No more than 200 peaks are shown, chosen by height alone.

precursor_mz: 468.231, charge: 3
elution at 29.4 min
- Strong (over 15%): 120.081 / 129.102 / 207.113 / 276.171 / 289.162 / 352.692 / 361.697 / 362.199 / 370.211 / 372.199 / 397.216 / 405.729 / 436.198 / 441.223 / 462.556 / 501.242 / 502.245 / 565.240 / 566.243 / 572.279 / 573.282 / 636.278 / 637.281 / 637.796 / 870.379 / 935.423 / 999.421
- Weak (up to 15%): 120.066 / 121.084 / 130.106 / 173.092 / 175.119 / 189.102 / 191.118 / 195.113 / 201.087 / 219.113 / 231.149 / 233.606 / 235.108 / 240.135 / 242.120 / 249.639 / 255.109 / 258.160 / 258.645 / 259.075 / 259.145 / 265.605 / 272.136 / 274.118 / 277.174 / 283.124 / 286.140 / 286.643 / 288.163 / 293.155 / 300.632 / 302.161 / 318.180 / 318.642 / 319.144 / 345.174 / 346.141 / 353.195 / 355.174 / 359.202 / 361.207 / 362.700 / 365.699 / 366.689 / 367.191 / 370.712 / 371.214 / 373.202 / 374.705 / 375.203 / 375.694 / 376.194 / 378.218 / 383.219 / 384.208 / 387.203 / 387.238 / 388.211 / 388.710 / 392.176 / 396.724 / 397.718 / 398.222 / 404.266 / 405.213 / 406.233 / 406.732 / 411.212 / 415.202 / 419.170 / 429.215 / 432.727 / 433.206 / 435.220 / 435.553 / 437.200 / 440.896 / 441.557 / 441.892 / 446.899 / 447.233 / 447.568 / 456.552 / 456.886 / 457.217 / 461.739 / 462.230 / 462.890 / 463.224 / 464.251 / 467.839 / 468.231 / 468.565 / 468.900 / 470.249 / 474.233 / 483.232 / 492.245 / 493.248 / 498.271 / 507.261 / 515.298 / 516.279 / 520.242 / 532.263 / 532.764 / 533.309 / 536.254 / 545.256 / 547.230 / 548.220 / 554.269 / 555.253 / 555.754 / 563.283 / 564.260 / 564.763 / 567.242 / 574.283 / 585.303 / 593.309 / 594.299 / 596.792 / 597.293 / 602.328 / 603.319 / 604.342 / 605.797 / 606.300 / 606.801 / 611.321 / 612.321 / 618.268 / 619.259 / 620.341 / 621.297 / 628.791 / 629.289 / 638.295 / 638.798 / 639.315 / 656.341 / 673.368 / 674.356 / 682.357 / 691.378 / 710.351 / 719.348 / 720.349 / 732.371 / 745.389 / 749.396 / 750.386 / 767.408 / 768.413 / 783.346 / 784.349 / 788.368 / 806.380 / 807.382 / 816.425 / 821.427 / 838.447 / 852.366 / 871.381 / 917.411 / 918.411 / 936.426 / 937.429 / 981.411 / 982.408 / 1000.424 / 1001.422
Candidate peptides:
- KFKESFAEM(+15.99)NR | confident
Bond coverage: 10 of 10
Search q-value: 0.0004
Source protein: Cytochrome c oxidase subunit 4 isoform 1, mitochondrial (COX4I1, P13073)
Protein positions: 85-95
Organism: Homo sapiens
What each peak is:
  175.119 y1
  289.162 y2
  436.198 y3
  565.240 y4
  283.124 y4 2+
  636.278 y5
  318.642 y5 2+
  783.346 y6
  392.176 y6 2+
  870.379 y7
  999.421 y8
  564.260 y9 2+
  637.796 y10 2+
  276.171 b2
  404.266 b3
  533.309 b4
  620.341 b5
  767.408 b6
  384.208 b6 2+
  838.447 b7
  272.136 y2-NH3
  372.199 y3-CH4SO
  419.170 y3-NH3
  501.242 y4-CH4SO
  547.230 y4-H2O
  274.118 y4-H2O 2+
  572.279 y5-CH4SO
  618.268 y5-H2O
  286.643 y5-CH4SO 2+
  719.348 y6-CH4SO
  806.380 y7-CH4SO
  852.366 y7-H2O
  935.423 y8-CH4SO
  981.411 y8-H2O
  532.263 y9-CH4SO 2+
  555.253 y9-H2O 2+
  605.797 y10-CH4SO 2+
  628.791 y10-H2O 2+
  258.160 b2-H2O
  259.145 b2-NH3
  387.238 b3-NH3
  515.298 b4-H2O
  516.279 b4-NH3
  258.645 b4-NH3 2+
  602.328 b5-H2O
  603.319 b5-NH3
  302.161 b5-NH3 2+
  749.396 b6-H2O
  750.386 b6-NH3
  375.203 b6-H2O 2+
  375.694 b6-NH3 2+
  821.427 b7-NH3
  411.212 b7-NH3 2+
  446.899 parent-CH4SO 3+
  462.230 parent-H2O 3+
  462.556 parent-NH3 3+
  468.231 parent 3+
  173.092 AE-CO internal
  191.118 FA-CO internal
  201.087 AE internal
  207.113 SF-CO internal
  219.113 FA internal
  235.108 SF internal
  345.174 KES internal
  387.203 FKE-H2O internal
  405.213 FKE internal
  492.245 FKES internal
  120.081 imm F
  121.084 imm F 13C
  277.174 b2 13C
  319.144 y5 2+ 13C
  373.202 y3-CH4SO 13C
  376.194 b6-NH3 2+ 13C
  437.200 y3 13C
  447.233 parent-CH4SO 3+ 13C
  447.568 parent-CH4SO 3+ 13C2
  462.890 parent-NH3 3+ 13C
  463.224 parent-NH3 3+ 13C2
  468.565 parent 3+ 13C
  468.900 parent 3+ 13C2
  493.248 FKES internal 13C
  502.245 y4-CH4SO 13C
  532.764 y9-CH4SO 2+ 13C
  555.754 y9-H2O 2+ 13C
  564.763 y9 2+ 13C
  566.243 y4 13C
  567.242 y4 13C2
  573.282 y5-CH4SO 13C
  574.283 y5-CH4SO 13C2
  606.300 y10-CH4SO 2+ 13C
  606.801 y10-CH4SO 2+ 13C2
  629.289 y10-H2O 2+ 13C
  637.281 y5 13C
  638.295 y10 2+ 13C
  638.798 y10 2+ 13C2
  720.349 y6-CH4SO 13C
  768.413 b6 13C
  784.349 y6 13C
  807.382 y7-CH4SO 13C
  871.381 y7 13C
  936.426 y8-CH4SO 13C
  937.429 y8-CH4SO 13C2
  982.408 y8-H2O 13C
  1000.424 y8 13C
  1001.422 y8 13C2

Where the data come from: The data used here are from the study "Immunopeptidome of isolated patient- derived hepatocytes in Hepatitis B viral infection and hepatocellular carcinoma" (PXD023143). Source species: Homo sapiens. Sample details: extract: HLA-I bound peptides (immunoprecipitation). Enzyme: none (no digestion step). Instrument used: Orbitrap Fusion Lumos. Fragmentation used: HCD.